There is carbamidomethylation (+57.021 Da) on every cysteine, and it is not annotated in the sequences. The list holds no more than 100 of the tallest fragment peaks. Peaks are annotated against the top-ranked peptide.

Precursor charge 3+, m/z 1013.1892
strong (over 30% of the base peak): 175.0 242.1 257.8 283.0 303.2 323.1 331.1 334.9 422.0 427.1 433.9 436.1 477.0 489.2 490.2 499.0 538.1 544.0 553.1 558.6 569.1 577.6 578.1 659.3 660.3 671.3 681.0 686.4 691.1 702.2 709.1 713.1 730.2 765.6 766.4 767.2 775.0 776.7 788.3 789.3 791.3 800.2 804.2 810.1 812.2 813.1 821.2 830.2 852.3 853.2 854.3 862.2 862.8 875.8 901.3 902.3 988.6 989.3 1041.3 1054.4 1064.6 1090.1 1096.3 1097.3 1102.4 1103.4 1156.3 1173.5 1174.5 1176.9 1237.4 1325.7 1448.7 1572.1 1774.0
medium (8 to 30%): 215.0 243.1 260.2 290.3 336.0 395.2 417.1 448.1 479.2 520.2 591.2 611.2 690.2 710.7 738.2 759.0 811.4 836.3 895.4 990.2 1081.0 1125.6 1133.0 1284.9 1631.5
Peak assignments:
175.0 y1
303.2 y2
489.2 y3
659.3 y5
660.3 y5 13C
671.3 b7
788.3 y6
895.4 b9-17
901.3 y7
902.3 y7 13C
988.6 y8
1102.4 y9
1125.6 b21^2
1173.5 y10
Top candidate: TSIPSQGIQQNPLVCQLANSIEAVWQR
Estimated confidence: 90%
Theoretical neutral mass: 3036.5451 Da
Matched intensity: 18%
Bond coverage: 10 of 26
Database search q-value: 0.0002
Source protein: Phycocyanobilin:ferredoxin oxidoreductase (pcyA, Q10X61)
Residues: 4-30
Organism: Trichodesmium erythraeum
Order not fixed by the main ion series: T1-G7, I8-L17, A23-V24

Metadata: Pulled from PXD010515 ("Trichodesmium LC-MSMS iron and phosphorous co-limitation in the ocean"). Biological source: Trichodesmium erythraeum IMS101. Sample conditions: strain: IMS101. The peptides come from proteins digested with trypsin. Source instrument: Orbitrap Fusion. Low-resolution MS/MS; allow 0.5 m/z on fragment masses.